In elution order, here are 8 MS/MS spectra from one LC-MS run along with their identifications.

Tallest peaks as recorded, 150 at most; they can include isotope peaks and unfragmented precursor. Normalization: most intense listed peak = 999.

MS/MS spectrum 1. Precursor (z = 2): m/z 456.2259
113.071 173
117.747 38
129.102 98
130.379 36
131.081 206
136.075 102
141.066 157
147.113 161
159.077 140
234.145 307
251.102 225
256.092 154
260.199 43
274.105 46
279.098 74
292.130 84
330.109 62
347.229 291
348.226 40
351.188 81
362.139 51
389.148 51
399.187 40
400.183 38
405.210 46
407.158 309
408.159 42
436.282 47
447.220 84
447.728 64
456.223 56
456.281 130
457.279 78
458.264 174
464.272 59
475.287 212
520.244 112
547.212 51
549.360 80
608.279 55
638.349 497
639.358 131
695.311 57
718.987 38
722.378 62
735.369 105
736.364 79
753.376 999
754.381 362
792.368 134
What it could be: {"GTDYQLSK": "99%"}
Taxon: Rattus norvegicus | Precursor neutral mass: 910.437 Da
Annotation: {"147.113": "y1", "234.145": "y2", "347.229": "y3", "475.287": "y4", "638.349": "y5", "753.376": "y6", "159.077": "b2", "274.105": "b3", "129.102": "y1-H2O", "457.279": "y4-H2O", "458.264": "y4-NH3", "735.369": "y6-H2O", "141.066": "b2-H2O", "256.092": "b3-H2O", "547.212": "b5-H2O", "131.081": "a2", "447.220": "prec-H2O++", "251.102": "int(DY-CO)", "279.098": "int(DY)", "292.130": "int(YQ)", "405.210": "int(YQL)", "407.158": "int(DYQ)", "136.075": "imm Y", "408.159": "int(DYQ) iso1", "639.358": "y5 iso1", "754.381": "y6 iso1"}
Likely co-fragmented peptide: RGHLIPSC[+57.0215]VSSR (3+, m/z 456.91): b3 351.188, b4 464.272, y5 608.279, y6 695.311, y7 792.368

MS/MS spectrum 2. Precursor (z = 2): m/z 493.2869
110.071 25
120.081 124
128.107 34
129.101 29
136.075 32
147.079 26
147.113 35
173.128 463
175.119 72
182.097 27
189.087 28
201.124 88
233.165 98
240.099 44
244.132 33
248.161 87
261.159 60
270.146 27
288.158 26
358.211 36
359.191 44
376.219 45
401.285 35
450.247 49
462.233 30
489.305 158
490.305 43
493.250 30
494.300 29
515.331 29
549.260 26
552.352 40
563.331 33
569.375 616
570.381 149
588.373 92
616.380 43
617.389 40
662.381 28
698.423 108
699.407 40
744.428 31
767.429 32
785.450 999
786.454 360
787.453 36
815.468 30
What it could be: {"SISEPALLR": "99%"}
Taxon: Rattus norvegicus | Precursor neutral mass: 984.559 Da
Annotation: {"175.119": "y1", "401.285": "y3", "569.375": "y5", "698.423": "y6", "785.450": "y7", "201.124": "b2", "288.158": "b3", "552.352": "y5-NH3", "767.429": "y7-H2O", "270.146": "b3-H2O", "173.128": "a2", "570.381": "y5 iso1", "786.454": "y7 iso1", "787.453": "y7 iso2"}
Likely co-fragmented peptide: LQAHLVAQTNLLR (3+, m/z 492.96): b4 450.247, y4 515.331, b5 563.331, y5 616.380, y7 815.468

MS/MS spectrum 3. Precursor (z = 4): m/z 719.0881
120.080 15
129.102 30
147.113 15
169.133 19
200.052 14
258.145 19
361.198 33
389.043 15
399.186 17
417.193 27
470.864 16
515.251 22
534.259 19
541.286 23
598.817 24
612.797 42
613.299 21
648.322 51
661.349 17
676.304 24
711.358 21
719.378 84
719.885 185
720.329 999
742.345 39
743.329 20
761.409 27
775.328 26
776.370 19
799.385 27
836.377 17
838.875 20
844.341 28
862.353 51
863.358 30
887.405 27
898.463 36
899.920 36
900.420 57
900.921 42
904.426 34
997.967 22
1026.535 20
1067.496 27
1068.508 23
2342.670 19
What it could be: {"QGFSDKESPVSDLTSDLYQDKQEEK": "90%"}
Taxon: Rattus norvegicus | Precursor neutral mass: 2872.323 Da
Annotation: {"147.113": "y1", "661.349": "y5", "776.370": "y6", "904.426": "y7", "1067.496": "y8", "534.259": "y8++", "648.322": "y10++", "742.345": "y12++", "899.920": "y15++", "997.967": "y17++", "129.102": "y1-H2O", "258.145": "y2-H2O", "515.251": "y4-H2O", "887.405": "y7-NH3", "775.328": "b7-NH3", "862.353": "b8-NH3", "838.875": "b16-NH3++", "399.186": "int(PVSD)", "417.193": "int(SDLT)", "120.080": "imm F", "863.358": "b8-NH3 iso1", "900.420": "y15++ iso1", "900.921": "y15++ iso2", "1068.508": "y8 iso1"}

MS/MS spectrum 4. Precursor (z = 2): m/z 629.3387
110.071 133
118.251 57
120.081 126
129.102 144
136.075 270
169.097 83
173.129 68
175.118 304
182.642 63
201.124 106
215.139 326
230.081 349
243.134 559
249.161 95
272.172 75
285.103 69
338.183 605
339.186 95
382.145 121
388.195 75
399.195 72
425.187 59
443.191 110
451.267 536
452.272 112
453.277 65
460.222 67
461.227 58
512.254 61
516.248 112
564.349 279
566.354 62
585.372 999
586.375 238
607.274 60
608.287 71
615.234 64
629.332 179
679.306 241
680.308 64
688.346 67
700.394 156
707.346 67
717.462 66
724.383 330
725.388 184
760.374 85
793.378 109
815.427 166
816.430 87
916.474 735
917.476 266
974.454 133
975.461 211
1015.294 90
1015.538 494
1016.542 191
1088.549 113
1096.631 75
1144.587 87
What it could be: {"LEVTDDPLLSR": "99%"}
Taxon: Rattus norvegicus | Precursor neutral mass: 1256.663 Da
Annotation: {"175.118": "y1", "585.372": "y5", "700.394": "y6", "815.427": "y7", "916.474": "y8", "1015.538": "y9", "1144.587": "y10", "243.134": "b2", "215.139": "a2", "173.129": "int(VT-CO)", "201.124": "int(VT)", "586.375": "y5 iso1", "816.430": "y7 iso1", "917.476": "y8 iso1", "1016.542": "y9 iso1"}

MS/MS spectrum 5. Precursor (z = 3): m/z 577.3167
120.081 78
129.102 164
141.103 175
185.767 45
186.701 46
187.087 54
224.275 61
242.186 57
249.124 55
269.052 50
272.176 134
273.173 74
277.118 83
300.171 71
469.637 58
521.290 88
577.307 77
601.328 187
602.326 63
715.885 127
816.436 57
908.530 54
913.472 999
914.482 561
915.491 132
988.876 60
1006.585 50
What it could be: {"LWEFLKPNTPLESR": "90%"}
Taxon: Rattus norvegicus | Precursor neutral mass: 1728.928 Da
Annotation: {"601.328": "y5", "913.472": "y8", "521.290": "y9++", "715.885": "y12++", "300.171": "b2", "272.176": "a2", "242.186": "int(LK)", "249.124": "int(EF-CO)", "277.118": "int(EF)", "120.081": "imm F", "914.482": "y8 iso1", "915.491": "y8 iso2"}

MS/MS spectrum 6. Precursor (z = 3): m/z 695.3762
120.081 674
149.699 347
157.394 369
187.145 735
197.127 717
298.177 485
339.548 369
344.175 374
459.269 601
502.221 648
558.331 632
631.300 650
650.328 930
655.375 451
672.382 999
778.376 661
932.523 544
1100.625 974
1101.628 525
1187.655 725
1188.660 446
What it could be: {"SSSISPQPISPAFLNVGNIR": "90%"}
Taxon: Rattus norvegicus | Precursor neutral mass: 2083.107 Da
Annotation: {"459.269": "y4", "558.331": "y5", "672.382": "y6", "932.523": "y8", "1100.625": "y10", "1187.655": "y11", "298.177": "int(ISP)", "120.081": "imm F", "1101.628": "y10 iso1", "1188.660": "y11 iso1"}

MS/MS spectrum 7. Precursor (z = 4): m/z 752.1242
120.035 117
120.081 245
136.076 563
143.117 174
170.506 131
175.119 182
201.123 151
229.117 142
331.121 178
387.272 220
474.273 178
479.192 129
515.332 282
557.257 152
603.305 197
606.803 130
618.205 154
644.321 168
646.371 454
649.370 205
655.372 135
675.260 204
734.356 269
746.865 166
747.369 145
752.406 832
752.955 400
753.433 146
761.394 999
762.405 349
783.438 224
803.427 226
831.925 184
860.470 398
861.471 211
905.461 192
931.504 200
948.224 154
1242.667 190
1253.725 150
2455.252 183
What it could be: {"VEQAEFSELNLVAHADGTYAVDMQVLR": "90%"}
Taxon: Rattus norvegicus | Precursor neutral mass: 3004.468 Da
Annotation: {"175.119": "y1", "387.272": "y3", "515.332": "y4", "646.371": "y5", "761.394": "y6", "860.470": "y7", "931.504": "y8", "229.117": "b2", "557.257": "b5", "201.123": "a2", "120.081": "imm F", "136.076": "imm Y", "861.471": "y7 iso1"}

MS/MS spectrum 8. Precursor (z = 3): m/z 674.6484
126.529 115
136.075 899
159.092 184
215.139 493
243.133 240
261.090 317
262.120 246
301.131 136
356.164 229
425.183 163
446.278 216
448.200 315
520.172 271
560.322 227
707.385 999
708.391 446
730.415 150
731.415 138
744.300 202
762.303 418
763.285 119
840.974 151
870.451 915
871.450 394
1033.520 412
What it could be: {"ELMEGSDLNYYFNWIK": "90%"}
Taxon: Rattus norvegicus | Precursor neutral mass: 2020.923 Da
Annotation: {"446.278": "y3", "560.322": "y4", "707.385": "y5", "870.451": "y6", "1033.520": "y7", "243.133": "b2", "762.303": "b7", "356.164": "b3-H2O", "744.300": "b7-H2O", "215.139": "a2", "261.090": "int(ME)", "262.120": "int(FN)", "301.131": "int(NW)", "425.183": "int(YFN)", "448.200": "int(FNW)", "136.075": "imm Y", "159.092": "imm W", "708.391": "y5 iso1", "871.450": "y6 iso1"}

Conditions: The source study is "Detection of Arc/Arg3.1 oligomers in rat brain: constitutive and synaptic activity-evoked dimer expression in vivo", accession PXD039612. Material from Rattus norvegicus was analysed. Protein digestion was performed with trypsin. For these measurements the instrument was Orbitrap Exploris 480 and fragmentation was done by HCD.